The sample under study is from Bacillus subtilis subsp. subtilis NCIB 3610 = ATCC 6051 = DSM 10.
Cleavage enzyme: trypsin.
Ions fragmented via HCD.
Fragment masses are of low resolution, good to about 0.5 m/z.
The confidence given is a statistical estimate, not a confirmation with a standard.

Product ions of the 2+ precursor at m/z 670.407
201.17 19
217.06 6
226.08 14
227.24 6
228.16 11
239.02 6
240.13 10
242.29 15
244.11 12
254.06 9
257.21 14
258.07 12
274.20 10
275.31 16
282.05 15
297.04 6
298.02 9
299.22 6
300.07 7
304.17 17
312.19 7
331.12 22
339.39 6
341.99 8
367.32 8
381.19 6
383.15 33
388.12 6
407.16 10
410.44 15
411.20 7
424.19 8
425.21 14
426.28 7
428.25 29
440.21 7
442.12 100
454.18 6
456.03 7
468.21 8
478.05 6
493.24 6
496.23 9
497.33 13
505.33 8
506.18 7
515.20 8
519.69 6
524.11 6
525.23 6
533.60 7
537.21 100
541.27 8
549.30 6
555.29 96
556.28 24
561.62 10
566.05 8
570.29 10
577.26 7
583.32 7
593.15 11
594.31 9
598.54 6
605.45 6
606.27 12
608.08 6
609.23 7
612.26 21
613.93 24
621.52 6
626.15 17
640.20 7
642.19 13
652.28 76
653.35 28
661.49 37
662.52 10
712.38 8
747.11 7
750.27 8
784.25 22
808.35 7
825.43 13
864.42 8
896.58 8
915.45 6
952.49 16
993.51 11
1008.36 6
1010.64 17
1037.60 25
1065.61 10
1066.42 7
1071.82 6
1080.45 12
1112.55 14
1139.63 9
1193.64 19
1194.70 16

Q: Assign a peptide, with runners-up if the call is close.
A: LSENALRPALKK
How sure: 0.99
Not ruled out: none

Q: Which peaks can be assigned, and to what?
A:
  661.49 prec-H2O++
  613.93 y11++
  784.25 b7
  201.17 b2
  1193.64 b11
  1010.64 y9
  952.49 b9
  275.31 y2
  1194.70 b11 iso1
  257.21 y2-H2O
  825.43 y7
  497.33 b5-H2O
  1065.61 b10
  570.29 y10++
  1139.63 y10
  515.20 b5
  864.42 b8-NH3
  712.38 y6
  896.58 y8
  312.19 b3-H2O
  1066.42 b10 iso1
  388.12 y3

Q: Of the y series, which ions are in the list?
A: y2, y3, y6, y7, y8, y9, y10 and y11.

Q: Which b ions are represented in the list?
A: b2, b5, b7, b9, b10 and b11.

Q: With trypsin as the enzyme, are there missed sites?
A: 1 found, after K11.

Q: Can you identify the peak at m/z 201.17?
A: The ion observed at m/z 201.17 is b2. It represents the first 2 residues (LS), charge 1+.